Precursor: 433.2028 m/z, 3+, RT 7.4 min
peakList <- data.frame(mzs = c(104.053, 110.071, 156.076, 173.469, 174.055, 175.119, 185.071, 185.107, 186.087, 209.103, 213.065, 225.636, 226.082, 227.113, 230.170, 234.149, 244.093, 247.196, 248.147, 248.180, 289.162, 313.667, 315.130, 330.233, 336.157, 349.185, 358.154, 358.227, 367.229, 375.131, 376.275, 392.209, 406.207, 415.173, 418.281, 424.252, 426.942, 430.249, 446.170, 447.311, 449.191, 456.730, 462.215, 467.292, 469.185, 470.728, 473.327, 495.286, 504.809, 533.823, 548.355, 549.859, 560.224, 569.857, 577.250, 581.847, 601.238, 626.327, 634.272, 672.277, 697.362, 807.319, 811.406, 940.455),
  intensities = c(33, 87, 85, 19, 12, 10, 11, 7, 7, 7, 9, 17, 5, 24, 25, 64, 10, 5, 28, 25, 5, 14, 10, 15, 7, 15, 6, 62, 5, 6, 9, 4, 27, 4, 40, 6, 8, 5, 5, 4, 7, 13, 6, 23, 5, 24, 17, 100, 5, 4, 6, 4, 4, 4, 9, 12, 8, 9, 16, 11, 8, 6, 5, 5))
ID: [TMT6plex]-QHMANEMAH (confident, 99%)
Bonds covered: 8 of 8
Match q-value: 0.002
Source protein: glycine--tRNA ligase (CTHT_0023340, G0S4S3)
Termini: one end was not made by the enzyme
Residues the ladder does not order: none
Matched peaks: 156.076 -> y1, 227.113 -> y2, 358.154 -> y3, 601.238 -> y5, 672.277 -> y6, 358.227 -> b1, 495.286 -> b2, 248.147 -> b2++, 626.327 -> b3, 313.667 -> b3++, 697.362 -> b4, 349.185 -> b4++, 811.406 -> b5, 406.207 -> b5++, 940.455 -> b6, 470.728 -> b6++, 209.103 -> y2-H2O, 469.185 -> y4-H2O, 462.215 -> b6-NH3++, 330.233 -> a1, 467.292 -> a2, 186.087 -> internal AN, 226.082 -> internal NE-H2O, 244.093 -> internal NE, 315.130 -> internal ANE, 375.131 -> internal NEM, 446.170 -> internal MANE, 104.053 -> immonium M, 110.071 -> immonium H, 230.170 -> whole tag

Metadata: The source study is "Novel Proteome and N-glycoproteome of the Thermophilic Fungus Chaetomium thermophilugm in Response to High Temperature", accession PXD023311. The biological source of the sample is Thermochaetoides thermophila. The sample: strain: CGMCC 3.17990; material: mycelium; medium: CCM medium; time: 3 days growth; temperature: 30, 50 and 55 °C mixed in one TMT set; fraction: 6. Enzyme: trypsin. For these measurements the instrument was Q Exactive Plus and fragmentation was done by HCD.